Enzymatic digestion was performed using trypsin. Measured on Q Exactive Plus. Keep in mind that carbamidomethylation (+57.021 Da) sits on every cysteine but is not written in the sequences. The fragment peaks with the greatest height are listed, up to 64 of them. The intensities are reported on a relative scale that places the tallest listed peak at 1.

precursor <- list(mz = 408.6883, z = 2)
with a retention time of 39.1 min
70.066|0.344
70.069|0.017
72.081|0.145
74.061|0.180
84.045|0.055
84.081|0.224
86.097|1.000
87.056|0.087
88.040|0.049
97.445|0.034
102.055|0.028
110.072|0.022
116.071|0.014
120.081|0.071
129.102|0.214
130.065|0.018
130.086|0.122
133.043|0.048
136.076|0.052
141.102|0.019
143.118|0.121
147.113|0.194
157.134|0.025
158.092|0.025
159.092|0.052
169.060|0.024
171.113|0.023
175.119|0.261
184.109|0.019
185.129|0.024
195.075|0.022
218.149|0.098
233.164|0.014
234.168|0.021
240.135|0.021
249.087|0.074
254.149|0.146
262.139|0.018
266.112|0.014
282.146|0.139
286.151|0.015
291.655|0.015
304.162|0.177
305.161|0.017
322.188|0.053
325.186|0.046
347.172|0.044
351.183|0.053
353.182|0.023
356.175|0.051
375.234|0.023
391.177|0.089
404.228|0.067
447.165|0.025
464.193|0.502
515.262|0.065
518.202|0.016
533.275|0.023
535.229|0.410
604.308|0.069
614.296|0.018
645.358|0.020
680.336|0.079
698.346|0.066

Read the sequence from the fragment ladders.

Precursor (2+) at m/z 408.6883: neutral mass 815.362 Da.

The y series is read from the C-terminus and starts from water plus a proton (19.018):
y1 175.119: +156.101 = R
y2 304.162: +129.043 = E
y3 464.193: +160.031 = C(+57.02)
y4 535.229: +71.036 = A
Delta mass, final y ion to intact peptide (MH+): 281.14 = a gap, not read here

The b series is read from the N-terminus and starts from a proton (1.007):
b? 169.060: +168.053 = a gap, not read here
b? 282.146: +113.086 = L/I
b? 353.182: +71.036 = A
Going from the last b ion to the whole peptide (MH+ minus water): 445.18 = a gap, not read here

Together the steps give [168.053]LACER, with each open stretch written as its mass. Each L may be isoleucine.

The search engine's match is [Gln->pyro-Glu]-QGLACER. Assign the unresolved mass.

- [Gln->pyro-Glu]-QG: calculated 168.053, observed 168.053
Whole peptide: calculated 815.360 Da, measured 815.362.

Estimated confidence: fairly confident, 95%
Assignments: 175.119 [y1 +R] | 304.162 [y2 +E] | 464.193 [y3 +C] | 535.229 [y4 +A] | 169.060 [b2 +[Gln->pyro-Glu]-QG] | 282.146 [b3 +L] | 353.182 [b4 +A] | 158.092 [y1-NH3] | 286.151 [y2-H2O] | 447.165 [y3-NH3] | 518.202 [y4-NH3] | 84.045 [a1] | 254.149 [a3] | 325.186 [a4] | 143.118 [int(GL-CO)] | 157.134 [int(LA-CO)] | 171.113 [int(GL)] | 185.129 [int(LA)] | 86.097 [imm. L/I] | 102.055 [imm. E] | 133.043 [imm. C(cam)]